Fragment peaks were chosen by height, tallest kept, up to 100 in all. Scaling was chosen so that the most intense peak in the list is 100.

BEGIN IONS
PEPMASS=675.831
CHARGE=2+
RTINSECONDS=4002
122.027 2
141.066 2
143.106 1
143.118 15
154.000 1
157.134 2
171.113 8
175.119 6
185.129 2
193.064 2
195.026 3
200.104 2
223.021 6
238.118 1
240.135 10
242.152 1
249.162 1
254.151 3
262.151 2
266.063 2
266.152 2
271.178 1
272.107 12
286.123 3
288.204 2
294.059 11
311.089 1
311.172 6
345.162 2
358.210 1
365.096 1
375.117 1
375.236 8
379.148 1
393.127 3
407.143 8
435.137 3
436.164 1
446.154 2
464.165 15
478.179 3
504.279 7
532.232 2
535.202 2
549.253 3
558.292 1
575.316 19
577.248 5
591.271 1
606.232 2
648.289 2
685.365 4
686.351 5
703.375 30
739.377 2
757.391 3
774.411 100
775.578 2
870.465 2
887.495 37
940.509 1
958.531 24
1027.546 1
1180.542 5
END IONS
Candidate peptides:
#1 GLC[+119.0041]AIAQAESLR | highly likely, 90%
Mods: cysteinylation on C3 | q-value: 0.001 | Species: Homo sapiens | Measured neutral mass: 1349.647 Da | Order taken from the database: G1-L2
Peak labels:
* 175.12 = y1
* 288.20 = y2
* 375.24 = y3
* 504.28 = y4
* 575.32 = y5
* 703.38 = y6
* 774.41 = y7
* 887.50 = y8
* 958.53 = y9
* 1180.54 = y10
* 171.11 = b2
* 393.13 = b3
* 464.17 = b4
* 577.25 = b5
* 648.29 = b6
* 271.18 = y2-NH3
* 358.21 = y3-NH3
* 558.29 = y5-NH3
* 685.37 = y6-H2O
* 686.35 = y6-NH3
* 757.39 = y7-NH3
* 870.47 = y8-NH3
* 375.12 = b3-H2O
* 446.15 = b4-H2O
* 143.12 = a2
* 549.25 = a5
* 157.13 = int. AI-CO
* 185.13 = int. AI
* 200.10 = int. AQ
* 266.06 = int. C[+119.0041]A-CO
* 294.06 = int. C[+119.0041]A
* 407.14 = int. LC[+119.0041]A
* 478.18 = int. C[+119.0041]AIA

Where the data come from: This one is from Homo sapiens. Experimental condition: strain: HCCLM3; material: cells; treatment: ionizing irradiation; extract: CRTC2 pull-down, tryptic digest. Cleavage enzyme: trypsin. Peptides were fragmented with HCD and the spectra were recorded on Orbitrap Eclipse.